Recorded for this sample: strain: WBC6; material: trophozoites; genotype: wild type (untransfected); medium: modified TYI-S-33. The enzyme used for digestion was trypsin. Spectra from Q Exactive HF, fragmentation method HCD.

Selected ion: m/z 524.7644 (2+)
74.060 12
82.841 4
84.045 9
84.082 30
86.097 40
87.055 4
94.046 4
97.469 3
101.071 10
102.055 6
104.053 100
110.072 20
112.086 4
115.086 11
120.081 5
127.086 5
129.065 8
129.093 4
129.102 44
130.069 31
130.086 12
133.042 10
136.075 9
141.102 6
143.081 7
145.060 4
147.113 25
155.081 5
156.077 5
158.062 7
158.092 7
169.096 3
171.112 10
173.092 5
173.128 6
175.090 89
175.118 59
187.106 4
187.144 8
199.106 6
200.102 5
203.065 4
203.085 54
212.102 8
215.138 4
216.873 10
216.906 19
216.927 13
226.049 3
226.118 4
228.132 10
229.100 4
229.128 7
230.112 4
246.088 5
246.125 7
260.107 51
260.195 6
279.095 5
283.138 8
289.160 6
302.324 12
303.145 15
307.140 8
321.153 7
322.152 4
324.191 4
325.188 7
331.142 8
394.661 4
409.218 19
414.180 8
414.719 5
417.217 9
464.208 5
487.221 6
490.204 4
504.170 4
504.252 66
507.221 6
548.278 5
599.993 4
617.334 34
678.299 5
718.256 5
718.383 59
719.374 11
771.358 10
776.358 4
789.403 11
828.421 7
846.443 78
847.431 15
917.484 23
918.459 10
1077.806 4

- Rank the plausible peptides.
  MAGATISQNR
Confidence in the match: 0.99
Other candidates: -

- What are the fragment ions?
  74.060 [immonium T], 84.045 [immonium Q-NH3], 86.097 [immonium L/I], 87.055 [immonium N], 101.071 [immonium Q], 104.053 [immonium M], 112.086 [immonium R-NH3], 129.065 [internal AG], 155.081 [internal AT-H2O], 158.092 [y1-NH3], 173.092 [internal AT], 175.090 [a2], 175.118 [y1], 187.144 [internal TI-CO], 200.102 [internal AGA], 203.085 [b2], 212.102 [internal GAT-H2O], 215.138 [internal TI], 230.112 [internal GAT], 260.107 [b3], 289.160 [y2], 303.145 [a4], 331.142 [b4], 414.180 [b5-H2O], 414.719 [y8-H2O(2+)], 417.217 [y3], 487.221 [y4-NH3], 504.252 [y4], 617.334 [y5], 718.383 [y6], 828.421 [y8-H2O], 846.443 [y8], 917.484 [y9]